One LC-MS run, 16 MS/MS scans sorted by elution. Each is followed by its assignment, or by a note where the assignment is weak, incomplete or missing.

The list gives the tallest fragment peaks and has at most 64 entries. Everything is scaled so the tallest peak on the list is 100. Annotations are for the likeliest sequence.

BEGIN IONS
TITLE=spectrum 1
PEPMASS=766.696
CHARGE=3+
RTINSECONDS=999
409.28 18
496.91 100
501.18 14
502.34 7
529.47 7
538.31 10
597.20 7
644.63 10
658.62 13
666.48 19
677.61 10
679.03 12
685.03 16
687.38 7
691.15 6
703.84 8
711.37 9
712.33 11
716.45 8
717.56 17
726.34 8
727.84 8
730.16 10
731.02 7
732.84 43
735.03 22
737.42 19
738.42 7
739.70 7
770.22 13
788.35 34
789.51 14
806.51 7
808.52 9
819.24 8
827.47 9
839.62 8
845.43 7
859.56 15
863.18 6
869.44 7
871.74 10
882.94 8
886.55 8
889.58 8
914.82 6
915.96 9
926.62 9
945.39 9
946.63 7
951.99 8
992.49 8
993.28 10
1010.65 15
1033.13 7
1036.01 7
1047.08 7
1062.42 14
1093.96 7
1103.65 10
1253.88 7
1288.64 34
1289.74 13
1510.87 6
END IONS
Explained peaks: y3 +PHR 409.28, y4 +E 538.31, y5 +Q 666.48, y6 +A 737.42, y7 +A 808.52, y8 +W[Oxidation] 1010.65, y13²⁺ 806.51, y18²⁺ 1036.01, y18³⁺ 691.15, b5 529.47, b7 +TG 687.38, b8 +T 788.35, b12 1288.64, b17²⁺ 945.39, y8-H2O 992.49, b19²⁺ or y19-H2O²⁺ 1062.42, y6 M+1 738.42, b8 M+1 789.51, b12 M+1 1289.74
Top hit: RATTVTGTPC[Carbamidomethyl]QDW[Oxidation]AAQEPHR - medium

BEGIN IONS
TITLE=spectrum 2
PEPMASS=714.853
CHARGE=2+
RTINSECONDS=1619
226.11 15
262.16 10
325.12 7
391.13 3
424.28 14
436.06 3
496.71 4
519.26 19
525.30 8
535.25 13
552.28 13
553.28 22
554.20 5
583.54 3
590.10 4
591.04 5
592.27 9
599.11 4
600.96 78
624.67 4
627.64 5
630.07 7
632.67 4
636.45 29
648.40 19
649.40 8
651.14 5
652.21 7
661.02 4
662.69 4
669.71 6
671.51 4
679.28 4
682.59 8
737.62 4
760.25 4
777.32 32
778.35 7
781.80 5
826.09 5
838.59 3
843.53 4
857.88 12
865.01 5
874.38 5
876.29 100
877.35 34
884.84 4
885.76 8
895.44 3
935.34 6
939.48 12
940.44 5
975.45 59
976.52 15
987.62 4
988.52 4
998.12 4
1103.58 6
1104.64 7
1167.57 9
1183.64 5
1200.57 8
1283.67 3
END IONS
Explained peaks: y2 +SR 262.16, y3 +E 391.13, y4 +Q 519.26, y5 +E 648.40, y6 +E 777.32, y7 +V 876.29, y8 +V 975.45, y9 +K 1103.58, y9²⁺ 552.28, y10 +P 1200.57, y10²⁺ 600.96, y11²⁺ +A 636.45, b5 553.28, b6 +V 652.21, b10 1167.57, y6-NH3 760.25, y10-NH3 1183.64, b5-H2O 535.25, a5 525.30, b5 M+1 554.20, y5 M+1 649.40, y6 M+1 778.35, y7 M+1 877.35, y8 M+1 976.52
Top hit: [Formyl]-EAPKVVEEQESR - fairly high
Molecular formula: C59H97N17O24 | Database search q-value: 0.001 | Stretches of unproven order: S11-R12

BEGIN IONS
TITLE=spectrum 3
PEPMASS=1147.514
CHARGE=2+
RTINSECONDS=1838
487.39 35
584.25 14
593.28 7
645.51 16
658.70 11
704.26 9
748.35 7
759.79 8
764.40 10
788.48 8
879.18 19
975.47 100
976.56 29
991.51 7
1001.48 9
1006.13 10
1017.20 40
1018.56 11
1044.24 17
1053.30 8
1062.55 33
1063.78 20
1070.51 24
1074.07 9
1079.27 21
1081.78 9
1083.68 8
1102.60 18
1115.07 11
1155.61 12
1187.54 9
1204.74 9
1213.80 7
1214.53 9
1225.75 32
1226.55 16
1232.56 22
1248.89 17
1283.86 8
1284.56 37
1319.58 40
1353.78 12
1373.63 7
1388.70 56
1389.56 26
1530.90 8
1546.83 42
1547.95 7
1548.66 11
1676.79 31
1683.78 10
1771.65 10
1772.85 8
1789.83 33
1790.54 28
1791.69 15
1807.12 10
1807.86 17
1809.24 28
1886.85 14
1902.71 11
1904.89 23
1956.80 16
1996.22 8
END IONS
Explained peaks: y4 487.39, y6 +YN 764.40, y8 +PN 975.47, y9 +S 1062.55, y10 +Y 1225.75, y11 +Y 1388.70, y13 +GT 1546.83, y15 +NE 1789.83, y18²⁺ +NKN[Deamidated] 1074.07, b6 748.35, b10 1232.56, b11 +S 1319.58, b13 +PN 1530.90, b15 +YN 1807.86, b7-NH3 788.48, b10-H2O 1214.53, b14-NH3 1676.79, y17²⁺ or b17²⁺ 1017.20, b16-H2O or y16-H2O 1886.85, y16 or b16 1904.89, y8 M+1 976.56, y11 M+1 1389.56, y13 M+1 1547.95
Top hit: FNKN[Deamidated]NEGTYYSPNYNPQSR - medium; FNKNN[Deamidated]EGTYYSPNYNPQSR - very low
Too few site-determining ions to place the modification firmly.
Protein: Ceruloplasmin (CP, P00450) | Organism: Homo sapiens

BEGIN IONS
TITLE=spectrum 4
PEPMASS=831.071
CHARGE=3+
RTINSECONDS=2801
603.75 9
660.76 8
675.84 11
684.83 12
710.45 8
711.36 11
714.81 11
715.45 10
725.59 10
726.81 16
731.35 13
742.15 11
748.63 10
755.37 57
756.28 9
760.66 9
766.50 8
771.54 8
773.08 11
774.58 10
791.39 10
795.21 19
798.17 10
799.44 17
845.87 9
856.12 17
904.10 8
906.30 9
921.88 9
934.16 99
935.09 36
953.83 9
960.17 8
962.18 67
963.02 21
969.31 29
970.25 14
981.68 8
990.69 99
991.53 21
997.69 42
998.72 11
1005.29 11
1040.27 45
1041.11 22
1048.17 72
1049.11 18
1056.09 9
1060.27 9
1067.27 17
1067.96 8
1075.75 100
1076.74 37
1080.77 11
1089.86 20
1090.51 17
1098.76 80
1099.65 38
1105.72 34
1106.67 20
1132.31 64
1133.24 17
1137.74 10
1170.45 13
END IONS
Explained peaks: y8 962.18, y12²⁺ 714.81, y16²⁺ 934.16, y17²⁺ +L 990.69, y18²⁺ +V 1040.27, y19²⁺ +A 1075.75, y20²⁺ +I 1132.31, y20³⁺ 755.37, b20²⁺ 1080.77, y8 M+1 963.02
Top hit: NLIAVLGEHDLSEHDGDEQSRR with an M+1 precursor - fairly high
Molecular formula: C102H164N34O39 | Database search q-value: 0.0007 | Protein: Coagulation factor VII (F7, P08709) | Organism: Homo sapiens | Stretches of unproven order: N1-L2, G7-D10, L11-H14, D15-S20

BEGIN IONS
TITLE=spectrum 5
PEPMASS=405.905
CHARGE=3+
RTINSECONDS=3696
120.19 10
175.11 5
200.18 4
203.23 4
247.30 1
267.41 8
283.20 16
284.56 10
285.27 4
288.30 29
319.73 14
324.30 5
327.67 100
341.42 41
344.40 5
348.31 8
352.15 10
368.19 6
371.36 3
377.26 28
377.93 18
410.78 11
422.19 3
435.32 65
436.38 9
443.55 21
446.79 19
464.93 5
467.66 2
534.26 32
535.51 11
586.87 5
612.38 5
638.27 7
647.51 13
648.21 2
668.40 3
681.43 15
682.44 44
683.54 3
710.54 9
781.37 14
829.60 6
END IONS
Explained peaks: y1 +R 175.11, y2 +I 288.30, y3 +F 435.32, y4 +V 534.26, y5 +L 647.51, y5²⁺ 324.30, b4 422.19, b5²⁺ +F 285.27, b6 +L 682.44, b6²⁺ 341.42, b7 +V 781.37, b8²⁺ +F 464.93, imm(F) 120.19, y3 M+1 436.38, b6 M+1 683.54
Top hit: AN[Ammonia-loss]RPFLVFIR - medium

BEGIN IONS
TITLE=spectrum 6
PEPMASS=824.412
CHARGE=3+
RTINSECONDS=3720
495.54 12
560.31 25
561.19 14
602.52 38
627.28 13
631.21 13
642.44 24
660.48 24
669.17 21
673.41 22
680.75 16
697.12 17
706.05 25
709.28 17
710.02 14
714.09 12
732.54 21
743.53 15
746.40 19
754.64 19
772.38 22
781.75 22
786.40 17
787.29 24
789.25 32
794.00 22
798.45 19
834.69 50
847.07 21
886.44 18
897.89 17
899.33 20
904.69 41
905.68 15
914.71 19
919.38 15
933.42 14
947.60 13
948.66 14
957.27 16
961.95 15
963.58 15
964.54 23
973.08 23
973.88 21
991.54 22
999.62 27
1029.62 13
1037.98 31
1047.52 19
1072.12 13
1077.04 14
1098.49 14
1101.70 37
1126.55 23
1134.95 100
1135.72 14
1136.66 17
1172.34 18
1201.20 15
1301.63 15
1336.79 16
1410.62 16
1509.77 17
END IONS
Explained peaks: y5 560.31, y6 +L 673.41, y7 +L 786.40, y8 +Q 914.71, y11 +C[Carbamidomethyl]DF 1336.79, y11²⁺ 669.17, y16²⁺ 904.69, y17²⁺ +H 973.08, y18²⁺ +E 1037.98, y19²⁺ +K 1101.70, b8 963.58, b12 1410.62, b12²⁺ 706.05, b18²⁺ 1077.04, b19²⁺ +D 1134.95, b16-H2O²⁺ 947.60, b14-H2O²⁺ or b7 834.69
Top hit: [Formyl]-QLKEHAVEGDC[Carbamidomethyl]DFQLLKLDGK - medium

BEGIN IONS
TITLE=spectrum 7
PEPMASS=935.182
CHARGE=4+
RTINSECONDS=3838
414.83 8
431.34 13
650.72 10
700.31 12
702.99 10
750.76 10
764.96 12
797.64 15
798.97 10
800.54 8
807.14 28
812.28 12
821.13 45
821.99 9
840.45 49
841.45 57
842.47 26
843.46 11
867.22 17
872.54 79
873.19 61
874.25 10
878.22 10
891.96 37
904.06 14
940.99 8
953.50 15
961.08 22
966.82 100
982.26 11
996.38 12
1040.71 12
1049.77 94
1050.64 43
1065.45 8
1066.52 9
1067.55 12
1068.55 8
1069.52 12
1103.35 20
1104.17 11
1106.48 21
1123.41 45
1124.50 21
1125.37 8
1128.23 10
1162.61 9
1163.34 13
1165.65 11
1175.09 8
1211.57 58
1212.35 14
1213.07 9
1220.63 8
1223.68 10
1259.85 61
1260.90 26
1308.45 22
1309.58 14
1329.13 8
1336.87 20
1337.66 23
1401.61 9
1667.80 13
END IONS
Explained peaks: y4 431.34, y19²⁺ 1049.77, y23²⁺ 1259.85, y23³⁺ 840.45, y24²⁺ +P 1308.45, y24³⁺ 872.54, y25²⁺ +G 1336.87, y27³⁺ +PQ 966.82, b8 841.45, b10 +PQ 1066.52, b11 +G 1123.41, b12 +P 1220.63, b16²⁺ 821.13, b31³⁺ 1103.35, y21²⁺ or y33³⁺ 1162.61, b8 M+1 842.47, b11 M+1 1124.50
Top hit: DHSHGPPLPQGPPPLLPMSC[Carbamidomethyl]SSC[Carbamidomethyl]QHATFGTN[Deamidated]GAQR - very low

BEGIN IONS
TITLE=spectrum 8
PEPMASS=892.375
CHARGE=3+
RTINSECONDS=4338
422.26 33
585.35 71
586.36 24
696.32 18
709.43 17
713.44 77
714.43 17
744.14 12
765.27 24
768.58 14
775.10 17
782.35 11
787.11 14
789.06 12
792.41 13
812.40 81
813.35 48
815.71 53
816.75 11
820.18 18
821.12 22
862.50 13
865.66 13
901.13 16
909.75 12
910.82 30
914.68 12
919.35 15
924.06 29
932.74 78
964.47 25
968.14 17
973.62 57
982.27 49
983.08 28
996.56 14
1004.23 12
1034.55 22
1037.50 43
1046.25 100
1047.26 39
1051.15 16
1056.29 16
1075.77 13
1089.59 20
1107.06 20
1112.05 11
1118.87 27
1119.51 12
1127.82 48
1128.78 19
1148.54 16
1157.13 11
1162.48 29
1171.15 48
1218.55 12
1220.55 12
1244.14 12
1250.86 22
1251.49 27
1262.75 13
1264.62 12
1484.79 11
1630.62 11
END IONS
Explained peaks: y3 +SC[Carbamidomethyl]R 422.26, y4 +Y 585.35, y6 +VQ 812.40, y10 1262.75, b9 1034.55, b14²⁺ 815.71, b16²⁺ +YA 932.74, b17²⁺ +V 982.27, b18²⁺ +Q 1046.25, b19²⁺ +Y 1127.82, b20²⁺ +S 1171.15, b21²⁺ +C[Carbamidomethyl] 1251.49, y5-NH3 696.32, a7 792.41, y5 or y11²⁺ 713.44, b8 or y15-H2O²⁺ 919.35, y4 M+1 586.36, y6 M+1 813.35
Top hit: GND[Dehydrated]DHWIVDTDYDTYAVQYSC[Carbamidomethyl]R - very low; GNDD[Dehydrated]HWIVDTDYDTYAVQYSC[Carbamidomethyl]R - very low; GNDDHWIVD[Dehydrated]TDYDTYAVQYSC[Carbamidomethyl]R - very low
Too few site-determining ions to place the modification firmly.

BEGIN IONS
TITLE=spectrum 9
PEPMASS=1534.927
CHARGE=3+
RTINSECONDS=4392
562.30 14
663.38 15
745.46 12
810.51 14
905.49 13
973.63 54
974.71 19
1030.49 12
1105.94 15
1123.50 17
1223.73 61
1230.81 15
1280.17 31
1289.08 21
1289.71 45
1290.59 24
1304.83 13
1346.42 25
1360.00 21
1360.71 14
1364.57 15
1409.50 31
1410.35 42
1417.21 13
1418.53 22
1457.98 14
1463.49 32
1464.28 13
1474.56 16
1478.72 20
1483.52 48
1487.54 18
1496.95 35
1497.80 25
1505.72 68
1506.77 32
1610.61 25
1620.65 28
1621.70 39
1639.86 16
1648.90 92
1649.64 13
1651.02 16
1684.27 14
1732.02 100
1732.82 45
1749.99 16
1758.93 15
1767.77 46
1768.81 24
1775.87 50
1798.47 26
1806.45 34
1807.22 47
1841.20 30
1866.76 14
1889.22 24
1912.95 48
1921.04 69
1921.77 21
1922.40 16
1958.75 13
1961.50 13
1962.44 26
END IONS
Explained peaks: y5 562.30, y6 +T 663.38, y7 +F 810.51, y8 +Y 973.63, y11 +SND 1289.71, y13 +TD 1505.72, y14 +D 1620.65, y15 +F 1767.77, y16 +V 1866.76, y22²⁺ 1304.83, y25²⁺ +C[Carbamidomethyl]SH 1496.95, y29²⁺ 1732.02, y31²⁺ +MS 1841.20, y32²⁺ +C[Carbamidomethyl] 1921.04, b14 1610.61, b7-NH3 745.46, b8-NH3 905.49, b10-NH3 1123.50, b13-NH3 1478.72, b31-H2O²⁺ 1806.45, b33-H2O²⁺ 1961.50, y8 M+1 974.71, y11 M+1 1290.59, y13 M+1 1506.77, y15 M+1 1768.81
Top hit: QSGSEC[Carbamidomethyl]IC[Carbamidomethyl]MSPEEDC[Carbamidomethyl]SHHSEDLC[Carbamidomethyl]VFDTDSNDYFTSPAC[Carbamidomethyl]K with an M+1 precursor - very low; QSGSEC[Carbamidomethyl]IC[Carbamidomethyl]MSPEEDC[Carbamidomethyl]SHHSEDLC[Carbamidomethyl]VFDTDSN[Deamidated]DYFTSPAC[Carbamidomethyl]K - very low

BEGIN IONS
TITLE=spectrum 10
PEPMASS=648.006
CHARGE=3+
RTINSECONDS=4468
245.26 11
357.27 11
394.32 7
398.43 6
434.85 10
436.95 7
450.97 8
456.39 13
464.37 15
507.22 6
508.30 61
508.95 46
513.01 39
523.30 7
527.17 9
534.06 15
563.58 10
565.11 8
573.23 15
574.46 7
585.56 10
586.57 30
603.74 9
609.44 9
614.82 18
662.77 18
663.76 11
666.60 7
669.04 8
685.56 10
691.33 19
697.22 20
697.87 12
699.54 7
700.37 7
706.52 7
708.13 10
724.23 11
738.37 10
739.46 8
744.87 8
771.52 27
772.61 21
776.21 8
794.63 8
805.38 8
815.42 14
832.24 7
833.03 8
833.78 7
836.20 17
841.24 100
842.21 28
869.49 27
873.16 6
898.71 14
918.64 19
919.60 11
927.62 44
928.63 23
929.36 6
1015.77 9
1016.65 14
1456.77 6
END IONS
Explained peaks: y3 +PLK 357.27, y4 +V 456.39, y7 +S[Formyl]TV 771.52, y8 +F 918.64, y9 +P 1015.77, y9²⁺ 508.30, y10²⁺ +L 565.11, y15²⁺ 841.24, b6 699.54, b8 +DL 927.62, b8²⁺ 464.37, b9²⁺ +P 513.01, b10²⁺ +F 586.57, b16²⁺ 898.71, y8-H2O²⁺ 450.97, y15-H2O²⁺ 832.24, b12-H2O²⁺ 685.56, y8 M+1 919.60, b8 M+1 928.63
Top hit: TC[Carbamidomethyl]PKPDDLPFS[Formyl]TVVPLK - low; TC[Carbamidomethyl]PKPDDLPFST[Formyl]VVPLK - low
Too few site-determining ions to place the modification firmly.
Protein: Beta-2-glycoprotein 1 (APOH, P02749) | Organism: Homo sapiens

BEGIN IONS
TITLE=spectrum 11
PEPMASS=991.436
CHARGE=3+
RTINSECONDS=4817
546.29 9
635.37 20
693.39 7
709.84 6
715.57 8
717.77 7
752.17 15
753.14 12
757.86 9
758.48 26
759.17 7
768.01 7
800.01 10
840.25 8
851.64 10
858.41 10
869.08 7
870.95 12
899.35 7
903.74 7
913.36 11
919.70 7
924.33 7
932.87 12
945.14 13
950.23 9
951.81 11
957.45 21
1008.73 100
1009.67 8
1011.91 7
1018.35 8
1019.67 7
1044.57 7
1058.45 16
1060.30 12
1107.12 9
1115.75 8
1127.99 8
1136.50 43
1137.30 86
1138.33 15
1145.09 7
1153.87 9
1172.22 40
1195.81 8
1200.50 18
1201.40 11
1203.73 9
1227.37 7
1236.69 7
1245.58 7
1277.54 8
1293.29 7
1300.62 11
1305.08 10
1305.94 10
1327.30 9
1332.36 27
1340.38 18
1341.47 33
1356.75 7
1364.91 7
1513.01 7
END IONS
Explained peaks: y18²⁺ 1008.73, y19²⁺ +V 1058.45, y20²⁺ +D 1115.75, y21²⁺ +C[Carbamidomethyl] 1195.81, b6 858.41, b7 +V 957.45, b22²⁺ 1300.62, b6-H2O 840.25, b15-H2O²⁺ 899.35
Top hit: [Formyl]-LYDYC[Carbamidomethyl]DVPQC[Carbamidomethyl]AAPSFDC[Carbamidomethyl]GKPQVEPK - very low

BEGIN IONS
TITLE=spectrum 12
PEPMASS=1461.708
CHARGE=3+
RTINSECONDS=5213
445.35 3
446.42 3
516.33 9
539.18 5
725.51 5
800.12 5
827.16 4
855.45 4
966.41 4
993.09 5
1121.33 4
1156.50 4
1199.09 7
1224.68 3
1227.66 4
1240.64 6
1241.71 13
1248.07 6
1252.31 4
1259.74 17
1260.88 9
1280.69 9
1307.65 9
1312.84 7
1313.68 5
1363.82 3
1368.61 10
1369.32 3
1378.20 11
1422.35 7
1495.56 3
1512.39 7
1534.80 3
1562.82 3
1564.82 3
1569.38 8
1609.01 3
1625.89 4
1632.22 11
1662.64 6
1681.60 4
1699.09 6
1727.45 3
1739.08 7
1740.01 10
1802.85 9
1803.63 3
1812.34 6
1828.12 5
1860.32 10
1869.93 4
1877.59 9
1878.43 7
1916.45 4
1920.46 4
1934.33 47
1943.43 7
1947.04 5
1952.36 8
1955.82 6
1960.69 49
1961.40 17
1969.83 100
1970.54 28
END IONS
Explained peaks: y4 445.35, y5 +A 516.33, b11 1259.74, b14²⁺ +PEL 800.12, b17²⁺ +EQ[Deamidated]Q 993.09, b23²⁺ 1378.20, b28²⁺ 1699.09, b30²⁺ +VQ 1812.34, b31²⁺ +M 1877.59, b32²⁺ +L 1934.33, b33²⁺ +A 1969.83, y11-NH3 1227.66, b11-H2O 1241.71, b21-H2O²⁺ 1240.64, b23-H2O²⁺ 1369.32, b27-H2O²⁺ 1625.89, b33-H2O²⁺ 1960.69, b11 M+1 1260.88
Top hit: EKESQDKTLSLPELEQ[Deamidated]QQEQQQEQQQEQVQMLAPLES - very low; EKESQDKTLSLPELEQQ[Deamidated]QEQQQEQQQEQVQMLAPLES - very low; EKESQDKTLSLPELEQQQEQQQEQQQEQVQMLAPLES with an M+1 precursor - very low; EKESQDKTLSLPELEQQQ[Deamidated]EQQQEQQQEQVQMLAPLES - very low

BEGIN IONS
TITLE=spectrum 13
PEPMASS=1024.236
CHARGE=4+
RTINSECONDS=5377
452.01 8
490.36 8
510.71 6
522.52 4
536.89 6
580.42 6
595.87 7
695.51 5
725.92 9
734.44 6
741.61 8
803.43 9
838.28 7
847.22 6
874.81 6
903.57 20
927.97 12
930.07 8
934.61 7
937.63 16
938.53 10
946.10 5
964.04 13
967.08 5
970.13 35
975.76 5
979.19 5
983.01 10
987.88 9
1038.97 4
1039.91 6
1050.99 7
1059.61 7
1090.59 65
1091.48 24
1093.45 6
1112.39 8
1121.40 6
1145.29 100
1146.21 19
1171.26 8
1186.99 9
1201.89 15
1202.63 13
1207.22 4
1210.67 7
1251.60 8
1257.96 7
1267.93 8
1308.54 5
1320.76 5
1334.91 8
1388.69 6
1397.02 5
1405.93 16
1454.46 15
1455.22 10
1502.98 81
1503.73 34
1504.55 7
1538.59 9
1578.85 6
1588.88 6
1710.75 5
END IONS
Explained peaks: y5 580.42, y6 +N[Deamidated] 695.51, y10²⁺ 595.87, y18²⁺ 1038.97, y20²⁺ +PD 1145.29, y21²⁺ +L 1201.89, y25²⁺ 1405.93, y25³⁺ 937.63, y26²⁺ +P 1454.46, y26³⁺ 970.13, y27²⁺ +P 1502.98, y28²⁺ +A 1538.59, b11 1090.59, b18²⁺ 903.57, y26-H2O³⁺ 964.04, y29-H2O²⁺ 1578.85, b8-H2O 803.43, b11 M+1 1091.48
Top hit: KC[Carbamidomethyl]SGTEASVVAPPPVVLLPDVETPSEEDC[Carbamidomethyl]MFGN[Deamidated]GKGYR - fairly high
Molecular formula: C176H277N45O61S3 | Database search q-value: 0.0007 | Protein: Plasminogen (PLG, P00747) | Organism: Homo sapiens | Stretches of unproven order: K1-V10, P14-L17, P19-D20, V21-D28, C29-G32, G34-R38

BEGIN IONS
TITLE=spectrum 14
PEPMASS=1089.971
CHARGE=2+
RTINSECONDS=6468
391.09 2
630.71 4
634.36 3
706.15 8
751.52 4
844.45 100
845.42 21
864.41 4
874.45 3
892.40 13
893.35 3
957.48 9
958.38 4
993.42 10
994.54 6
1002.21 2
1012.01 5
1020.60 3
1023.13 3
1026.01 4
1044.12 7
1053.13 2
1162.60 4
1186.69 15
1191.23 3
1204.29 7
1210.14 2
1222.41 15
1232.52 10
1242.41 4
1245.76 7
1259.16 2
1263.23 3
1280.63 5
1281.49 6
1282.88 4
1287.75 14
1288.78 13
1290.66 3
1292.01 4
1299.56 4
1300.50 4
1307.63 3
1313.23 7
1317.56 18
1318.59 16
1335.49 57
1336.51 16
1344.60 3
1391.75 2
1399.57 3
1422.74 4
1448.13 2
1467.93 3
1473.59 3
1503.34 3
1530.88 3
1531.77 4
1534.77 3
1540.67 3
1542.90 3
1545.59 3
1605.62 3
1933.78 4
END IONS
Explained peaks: y5 634.36, y7 +PI 844.45, y8 +I 957.48, y10 +ND 1186.69, y11 +T 1287.75, y13 +GW 1530.88, b6 706.15, b7 +W 892.40, b8 +T 993.42, b10 +ND 1222.41, b11 +I 1335.49, b13 +PI 1545.59, b16 +C[Carbamidomethyl]EV 1933.78, b10-H2O 1204.29, b11-H2O 1317.56, a7 864.41, y7 M+1 845.42, b7 M+1 893.35, y8 M+1 958.38, b8 M+1 994.54, y11 M+1 1288.78, b11-H2O M+1 1318.59, b11 M+1 1336.51
Top hit: [Formyl]-EC[Carbamidomethyl]DTDGWTNDIPIC[Carbamidomethyl]EVVK - low

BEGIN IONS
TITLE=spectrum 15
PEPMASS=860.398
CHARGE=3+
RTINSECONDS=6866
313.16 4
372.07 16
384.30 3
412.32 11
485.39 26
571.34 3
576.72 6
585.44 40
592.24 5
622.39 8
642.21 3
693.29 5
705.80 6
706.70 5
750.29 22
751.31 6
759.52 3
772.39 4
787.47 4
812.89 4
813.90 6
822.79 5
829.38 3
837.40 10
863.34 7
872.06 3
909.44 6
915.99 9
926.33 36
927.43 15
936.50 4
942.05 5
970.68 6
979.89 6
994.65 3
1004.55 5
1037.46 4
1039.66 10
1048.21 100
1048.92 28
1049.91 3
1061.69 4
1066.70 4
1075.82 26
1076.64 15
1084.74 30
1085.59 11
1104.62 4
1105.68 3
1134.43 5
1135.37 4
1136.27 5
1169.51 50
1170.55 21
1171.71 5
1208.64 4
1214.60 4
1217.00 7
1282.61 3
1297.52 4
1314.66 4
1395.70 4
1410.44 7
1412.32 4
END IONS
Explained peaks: y10 1169.51, y10²⁺ 585.44, y11 +I 1282.61, y14²⁺ +PNM 812.89, y19²⁺ 1048.21, y20²⁺ +I 1104.62, b3 +[Formyl]-TLE 372.07, b4 +I 485.39, b12 1297.52, b13²⁺ +I 705.80, y10 M+1 1170.55
Top hit: [Formyl]-TLEIPGNSDPNMIPDGDFNSYVR - low

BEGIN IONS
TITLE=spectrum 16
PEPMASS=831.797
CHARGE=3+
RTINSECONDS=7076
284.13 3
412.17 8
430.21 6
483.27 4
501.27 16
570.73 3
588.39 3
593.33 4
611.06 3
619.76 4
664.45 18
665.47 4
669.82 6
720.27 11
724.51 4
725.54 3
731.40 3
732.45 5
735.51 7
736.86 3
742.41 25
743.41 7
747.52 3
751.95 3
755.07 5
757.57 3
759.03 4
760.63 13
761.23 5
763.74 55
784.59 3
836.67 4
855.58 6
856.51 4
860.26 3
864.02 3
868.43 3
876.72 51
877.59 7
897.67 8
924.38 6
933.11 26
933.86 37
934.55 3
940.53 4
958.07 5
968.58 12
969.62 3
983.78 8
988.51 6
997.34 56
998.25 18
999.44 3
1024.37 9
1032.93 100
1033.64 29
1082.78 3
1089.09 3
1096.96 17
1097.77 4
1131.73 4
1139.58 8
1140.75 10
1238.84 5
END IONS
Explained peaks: y6 664.45, y7 +A 735.51, y8 +T 836.67, y10 +VF 1082.78, y12 +VG 1238.84, y14²⁺ +TV 720.27, y15²⁺ +S 763.74, y17²⁺ +LL 876.72, y18²⁺ +L 933.11, y19²⁺ +Q 997.34, y20²⁺ +A 1032.93, y21²⁺ +Q 1096.96, y22³⁺ +S 760.63, b4 430.21, b5 +A 501.27, b7 +QL 742.41, b8 +L 855.58, b9 +L 968.58, b4-H2O 412.17, b5-H2O 483.27, a9 940.53, b11-NH3 or y11 1139.58, y6 M+1 665.47, b7 M+1 743.41, b8 M+1 856.51, b9 M+1 969.62
Top hit: [Formyl]-ADSQAQLLLSTVVGVFTAPGLHLK - fairly high
Molecular formula: C113H185N29O34 | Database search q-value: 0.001 | Protein: Angiotensinogen (AGT, P01019) | Organism: Homo sapiens | Stretches of unproven order: A1-D2, T11-V12, V13-G14, V15-F16, P19-K24

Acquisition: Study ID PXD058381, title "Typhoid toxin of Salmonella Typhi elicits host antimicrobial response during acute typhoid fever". Species sampled: Homo sapiens. Sample details: material: blood plasma, immunodepleted of 14 abundant proteins. The enzyme used for digestion was trypsin. Instrument = LTQ Orbitrap Elite; fragmentation = CID. Fragment masses are of low resolution, good to about 0.5 m/z.